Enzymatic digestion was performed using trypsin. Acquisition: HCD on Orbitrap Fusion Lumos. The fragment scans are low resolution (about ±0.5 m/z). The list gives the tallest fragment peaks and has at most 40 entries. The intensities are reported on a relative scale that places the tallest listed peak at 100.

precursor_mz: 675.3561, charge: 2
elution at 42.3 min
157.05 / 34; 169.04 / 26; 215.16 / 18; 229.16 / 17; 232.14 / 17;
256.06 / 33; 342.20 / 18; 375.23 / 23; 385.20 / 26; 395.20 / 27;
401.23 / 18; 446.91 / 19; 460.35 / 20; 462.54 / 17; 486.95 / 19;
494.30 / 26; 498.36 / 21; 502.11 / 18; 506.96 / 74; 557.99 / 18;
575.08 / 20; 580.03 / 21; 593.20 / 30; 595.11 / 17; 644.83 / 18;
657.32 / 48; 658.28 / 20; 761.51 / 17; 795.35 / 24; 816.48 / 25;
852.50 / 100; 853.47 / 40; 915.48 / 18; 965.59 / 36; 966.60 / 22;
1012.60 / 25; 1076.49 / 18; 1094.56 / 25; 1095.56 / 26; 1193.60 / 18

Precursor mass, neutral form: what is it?
1348.698 Da. Working: subtract the proton mass 1.00728 from the m/z, then multiply by 2.

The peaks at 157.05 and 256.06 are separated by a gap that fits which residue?
Taking the difference yields 99.01, in agreement with valine (V), residue mass 99.07.

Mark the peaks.
232.14 y2, 395.20 y3, 494.30 y4, 593.20 y5, 795.35 y7, 852.50 y8, 965.59 y9, 1094.56 y10, 1193.60 y11, 157.05 b1, 256.06 b2, 385.20 b3, 498.36 b4, 215.16 y2-NH3, 1076.49 y10-H2O, 853.47 y8+i, 966.60 y9+i

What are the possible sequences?
[Carbamyl]-LVELGSDVVYGR
Reliability: 85%
Runners-up: none of these [15%]

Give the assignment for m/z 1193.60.
m/z 1193.60 is y11: the last 11 residues (VELGSDVVYGR), charge 1+.